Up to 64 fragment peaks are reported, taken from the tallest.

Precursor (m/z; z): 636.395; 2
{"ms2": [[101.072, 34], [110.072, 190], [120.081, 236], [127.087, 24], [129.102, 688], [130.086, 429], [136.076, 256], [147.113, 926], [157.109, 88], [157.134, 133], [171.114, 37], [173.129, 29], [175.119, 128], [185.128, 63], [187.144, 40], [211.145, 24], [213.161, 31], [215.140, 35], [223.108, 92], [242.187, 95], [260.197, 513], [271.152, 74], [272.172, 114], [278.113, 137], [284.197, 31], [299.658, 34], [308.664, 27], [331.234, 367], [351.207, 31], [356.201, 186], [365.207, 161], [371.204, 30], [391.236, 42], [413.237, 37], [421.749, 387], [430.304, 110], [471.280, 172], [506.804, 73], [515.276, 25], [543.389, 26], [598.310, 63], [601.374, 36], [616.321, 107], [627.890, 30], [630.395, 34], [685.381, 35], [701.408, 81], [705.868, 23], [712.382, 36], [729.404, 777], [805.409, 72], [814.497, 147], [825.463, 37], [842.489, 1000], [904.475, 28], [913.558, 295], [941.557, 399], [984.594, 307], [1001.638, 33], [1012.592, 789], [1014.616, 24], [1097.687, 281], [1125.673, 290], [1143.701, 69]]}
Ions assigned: 120.08 -> immonium F, 129.10 -> y1-H2O, 130.09 -> y1-NH3, 147.11 -> y1, 157.13 -> AL-CO internal, 171.11 -> VA internal, 185.13 -> AL internal, 187.14 -> TL-CO internal, 213.16 -> LV internal, 215.14 -> TL internal, 242.19 -> y2-H2O, 260.20 -> y2, 271.15 -> b2, 284.20 -> LVA internal, 299.66 -> b5-H2O^2+, 308.66 -> b5^2+, 331.23 -> y3, 356.20 -> b6-H2O^2+, 365.21 -> b6^2+, 413.24 -> b7-NH3^2+, 421.75 -> b7^2+, 430.30 -> y4, 471.28 -> b8^2+, 506.80 -> b9^2+, 515.28 -> b4, 543.39 -> y5, 598.31 -> b5-H2O, 616.32 -> b5, 627.89 -> precursor-NH3^2+, 701.41 -> a6, 712.38 -> b6-NH3, 729.40 -> b6, 814.50 -> a7, 825.46 -> b7-NH3, 842.49 -> b7, 913.56 -> a8, 941.56 -> b8, 984.59 -> a9, 1001.64 -> y9, 1012.59 -> b9, 1097.69 -> a10, 1125.67 -> b10
Candidate: RNPFTLLVALK [high, 99%]
PTMs: none | Formula: C60H102N16O14 | Calculated mass: 1270.7761 Da | Explained intensity: 86% | Bond coverage: 8 of 10 | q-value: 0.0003 | Protein: Maltase (DPMN_083432, A0A9D3Y8W0) | Protein positions: 1801-1811 | Order not shown by the fragments: R1-N2, P3-F4

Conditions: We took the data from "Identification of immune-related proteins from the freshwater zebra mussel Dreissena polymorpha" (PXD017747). The sample under study is from Dreissena polymorpha. The sample was digested using trypsin. Which instrument? Q Exactive HF.